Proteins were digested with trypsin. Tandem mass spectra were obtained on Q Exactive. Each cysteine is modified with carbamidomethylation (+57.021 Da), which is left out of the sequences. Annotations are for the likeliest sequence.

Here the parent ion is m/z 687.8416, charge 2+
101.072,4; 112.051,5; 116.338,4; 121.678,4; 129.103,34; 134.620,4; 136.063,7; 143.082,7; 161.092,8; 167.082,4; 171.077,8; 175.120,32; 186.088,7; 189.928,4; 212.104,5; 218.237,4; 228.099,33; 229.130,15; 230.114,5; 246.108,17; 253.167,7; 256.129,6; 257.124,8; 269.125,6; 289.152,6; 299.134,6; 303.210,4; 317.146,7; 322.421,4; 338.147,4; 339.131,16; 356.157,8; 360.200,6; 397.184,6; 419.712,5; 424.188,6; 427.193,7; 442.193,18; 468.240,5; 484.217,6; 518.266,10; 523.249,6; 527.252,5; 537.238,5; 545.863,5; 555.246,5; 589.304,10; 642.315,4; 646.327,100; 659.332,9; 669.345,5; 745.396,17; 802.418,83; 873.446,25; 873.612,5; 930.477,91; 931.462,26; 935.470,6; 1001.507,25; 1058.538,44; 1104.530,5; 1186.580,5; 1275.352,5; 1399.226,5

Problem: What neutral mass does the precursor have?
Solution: 1373.669 Da, i.e. (m/z − 1.00728) × 2.

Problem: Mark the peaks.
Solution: 143.082 is int. AA, 161.092 is a2, 171.077 is b2-H2O, 175.120 is y1, 186.088 is int. AN, 212.104 is int. TGA-H2O, 228.099 is b3-H2O, 230.114 is int. TGA, 246.108 is b3, 257.124 is int. AAN, 289.152 is a4, 299.134 is b4-H2O, 317.146 is b4, 356.157 is b5-H2O, 360.200 is y3, 427.193 is b6-H2O, 484.217 is b7-H2O, 518.266 is y5, 555.246 is b8-H2O, 589.304 is y6, 646.327 is y7, 745.396 is y8, 802.418 is y9, 873.446 is y10, 930.477 is y11, 1001.507 is y12, 1058.538 is y13, 1186.580 is y15

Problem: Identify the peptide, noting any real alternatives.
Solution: STGAGAGAGVGASAANR
ID confidence: secure
Other contenders: none

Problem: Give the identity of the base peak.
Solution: m/z 646.327 is identified as y7, representing the last 7 residues (GASAANR), charge 1+.